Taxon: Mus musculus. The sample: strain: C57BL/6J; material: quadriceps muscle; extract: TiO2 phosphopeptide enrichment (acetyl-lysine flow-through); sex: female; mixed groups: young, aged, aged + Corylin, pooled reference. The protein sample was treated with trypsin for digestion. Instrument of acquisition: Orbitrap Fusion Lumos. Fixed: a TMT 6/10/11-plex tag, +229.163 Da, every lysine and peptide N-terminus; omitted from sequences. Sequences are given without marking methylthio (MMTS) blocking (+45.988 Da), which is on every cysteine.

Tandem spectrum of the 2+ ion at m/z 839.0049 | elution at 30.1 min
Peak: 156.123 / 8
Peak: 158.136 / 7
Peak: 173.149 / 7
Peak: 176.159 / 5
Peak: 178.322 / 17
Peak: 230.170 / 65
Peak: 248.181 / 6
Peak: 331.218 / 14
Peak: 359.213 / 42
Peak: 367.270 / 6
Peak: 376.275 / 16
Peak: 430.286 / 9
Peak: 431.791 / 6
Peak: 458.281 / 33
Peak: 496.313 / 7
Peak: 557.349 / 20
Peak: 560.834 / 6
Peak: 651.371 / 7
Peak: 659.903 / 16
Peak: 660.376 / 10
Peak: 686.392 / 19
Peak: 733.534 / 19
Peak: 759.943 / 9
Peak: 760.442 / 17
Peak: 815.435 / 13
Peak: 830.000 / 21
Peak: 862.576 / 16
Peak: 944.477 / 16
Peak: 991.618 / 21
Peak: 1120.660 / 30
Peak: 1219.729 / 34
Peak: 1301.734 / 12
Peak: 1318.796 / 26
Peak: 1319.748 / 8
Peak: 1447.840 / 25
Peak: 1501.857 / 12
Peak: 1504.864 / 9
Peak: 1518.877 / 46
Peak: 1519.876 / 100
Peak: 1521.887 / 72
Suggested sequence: EVVEEEKK
Confidence: 99%
Monoisotopic mass: 1675.9965 Da
Intensity explained: 56%
Protein: Myosin-binding protein C, fast-type (Mybpc2, Q5XKE0)
Protein positions: 188-195
Observed mass: 1675.995 Da
Stretches of unproven order: none
Fragment assignments: 230.17 [cleaved tag] | 331.22 [a1+] | 359.21 [b1+] | 376.28 [y1+] | 430.29 [a2+] | 458.28 [b2+] | 496.31 [y4++] | 557.35 [b3+] | 560.83 [y5++] | 651.37 [b7++] | 659.90 [y7++] | 686.39 [b4+] | 733.53 [y2+] | 815.44 [b5+] | 830.00 [precursor-H2O++] | 862.58 [y3+] | 944.48 [b6+] | 991.62 [y4+] | 1120.66 [y5+] | 1219.73 [y6+] | 1301.73 [b7+] | 1318.80 [y7+]